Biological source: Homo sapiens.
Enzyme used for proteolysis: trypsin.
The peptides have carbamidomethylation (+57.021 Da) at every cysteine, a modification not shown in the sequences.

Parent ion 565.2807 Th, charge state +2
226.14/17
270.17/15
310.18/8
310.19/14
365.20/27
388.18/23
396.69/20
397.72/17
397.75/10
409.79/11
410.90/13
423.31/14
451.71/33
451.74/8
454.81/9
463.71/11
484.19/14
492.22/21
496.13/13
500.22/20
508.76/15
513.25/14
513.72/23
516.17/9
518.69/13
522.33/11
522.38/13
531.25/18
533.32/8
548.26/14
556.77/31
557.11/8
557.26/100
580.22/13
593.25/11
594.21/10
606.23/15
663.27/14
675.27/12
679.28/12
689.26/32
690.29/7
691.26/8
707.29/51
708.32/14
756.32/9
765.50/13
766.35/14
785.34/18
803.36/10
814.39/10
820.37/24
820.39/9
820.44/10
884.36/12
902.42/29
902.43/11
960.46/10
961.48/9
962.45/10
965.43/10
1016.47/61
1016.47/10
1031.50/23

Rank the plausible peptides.
LNHY[Phospho]VLYK (high)

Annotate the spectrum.
310.18 y2, 522.33 y4, 902.42 y6, 451.71 y6^2+, 1016.47 y7, 365.20 b3, 707.29 b5, 820.37 b6, 492.22 b7^2+, 500.22 y7-17^2+, 803.36 b6-17, 965.43 b7-18, 556.77 prec-17^2+, 593.25 int(HY[Phospho]VL), 594.21 int(NHY[Phospho]V)

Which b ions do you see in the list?
b3, b5, b6 and b7.

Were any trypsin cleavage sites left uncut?
No site was missed.

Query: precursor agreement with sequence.
Calculation gives m/z 565.2757, hence an error of +8.8 ppm.

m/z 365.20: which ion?
m/z 365.20 represents b3, namely the first 3 residues (LNH), charge 1+.